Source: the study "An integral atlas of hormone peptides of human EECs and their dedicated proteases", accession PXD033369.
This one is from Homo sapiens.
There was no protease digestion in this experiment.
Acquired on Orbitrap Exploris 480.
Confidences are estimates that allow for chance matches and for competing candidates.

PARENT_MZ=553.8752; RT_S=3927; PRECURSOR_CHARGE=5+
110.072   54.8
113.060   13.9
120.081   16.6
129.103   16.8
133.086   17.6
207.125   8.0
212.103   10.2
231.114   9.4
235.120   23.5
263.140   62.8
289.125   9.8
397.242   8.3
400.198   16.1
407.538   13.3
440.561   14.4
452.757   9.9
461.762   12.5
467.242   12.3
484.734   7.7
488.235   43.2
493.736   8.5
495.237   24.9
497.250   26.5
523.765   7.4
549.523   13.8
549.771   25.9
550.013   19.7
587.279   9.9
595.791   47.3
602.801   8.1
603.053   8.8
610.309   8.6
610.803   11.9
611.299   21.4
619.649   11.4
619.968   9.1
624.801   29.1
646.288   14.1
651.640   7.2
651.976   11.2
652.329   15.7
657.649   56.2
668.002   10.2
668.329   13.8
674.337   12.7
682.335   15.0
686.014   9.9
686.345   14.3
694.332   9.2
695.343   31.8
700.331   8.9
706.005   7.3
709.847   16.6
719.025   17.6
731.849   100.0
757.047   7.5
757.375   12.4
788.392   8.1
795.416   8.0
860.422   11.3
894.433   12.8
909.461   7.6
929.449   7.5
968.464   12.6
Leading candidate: [Gln->pyro-Glu]-QFVHPEHRSFVDLSGHNLANPHPF, 0.99
Modifications: cyclisation to pyroglutamate on the N-terminus
Chemical formula: C127H177N37O34
Cleavages seen: 13 of 23
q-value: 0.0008
Protein: Calsyntenin-1 (CLSTN1, O94985)
Observed mass: 2764.340 Da
Fragment annotation: immonium H at 110.072, immonium F at 120.081, internal-HP-CO at 207.125, internal-NP at 212.103, a2 at 231.114, internal-HP at 235.120, y2 at 263.140, y3 at 400.198, a4 at 467.242, b12^3 at 488.235, b4 at 495.237, y4 at 497.250, y9^2 at 523.765, y11-NH3^2 at 587.279, y11^2 at 595.791, y5 at 611.299, b10^2 at 624.801, y12^2 at 652.329, b17^3 at 657.649, b11^2 at 674.337, y6 at 682.335, b18^3 at 695.343, y13^2 at 709.847, b19^3 at 719.025, b12^2 at 731.849, b20^3 at 757.047, b20^3+i at 757.375, b13^2 at 788.392, y7 at 795.416, b15^2 at 860.422, y8 at 909.461